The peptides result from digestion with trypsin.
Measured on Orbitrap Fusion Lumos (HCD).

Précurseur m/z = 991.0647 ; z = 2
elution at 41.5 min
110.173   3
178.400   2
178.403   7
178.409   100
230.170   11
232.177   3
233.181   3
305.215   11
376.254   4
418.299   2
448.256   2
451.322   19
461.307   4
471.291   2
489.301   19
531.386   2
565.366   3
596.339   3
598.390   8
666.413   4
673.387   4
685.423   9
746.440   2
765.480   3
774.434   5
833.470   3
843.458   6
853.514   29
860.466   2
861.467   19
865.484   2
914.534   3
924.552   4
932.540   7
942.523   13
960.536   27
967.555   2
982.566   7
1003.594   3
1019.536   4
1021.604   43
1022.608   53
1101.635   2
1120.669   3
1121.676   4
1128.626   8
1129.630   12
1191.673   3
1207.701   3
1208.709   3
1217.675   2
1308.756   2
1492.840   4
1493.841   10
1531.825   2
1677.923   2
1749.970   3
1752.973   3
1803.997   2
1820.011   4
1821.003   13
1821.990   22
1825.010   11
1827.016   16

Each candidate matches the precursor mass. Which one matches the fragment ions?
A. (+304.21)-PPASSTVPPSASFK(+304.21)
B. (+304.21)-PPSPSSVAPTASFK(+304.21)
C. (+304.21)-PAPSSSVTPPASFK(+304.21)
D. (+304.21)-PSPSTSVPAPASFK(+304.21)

D.

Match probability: 99%
Fragment annotation:
m/z 305.215: whole tag
m/z 451.322: y1
m/z 461.307: a2
m/z 471.291: b2-18
m/z 489.301: b2
m/z 598.390: y2
m/z 673.387: b4
m/z 685.423: y3
m/z 746.440: a5
m/z 774.434: b5
m/z 833.470: a6
m/z 843.458: b6-18
m/z 853.514: y5
m/z 861.467: b6
m/z 924.552: y6
m/z 932.540: a7
m/z 942.523: b7-18
m/z 960.536: b7
m/z 982.566: precursor-17^2
m/z 1003.594: y7-18
m/z 1021.604: y7
m/z 1022.608: y7 isotope
m/z 1120.669: y8
m/z 1121.676: y8 isotope
m/z 1128.626: b9
m/z 1207.701: y9
m/z 1208.709: y9 isotope
m/z 1308.756: y10
m/z 1492.840: y12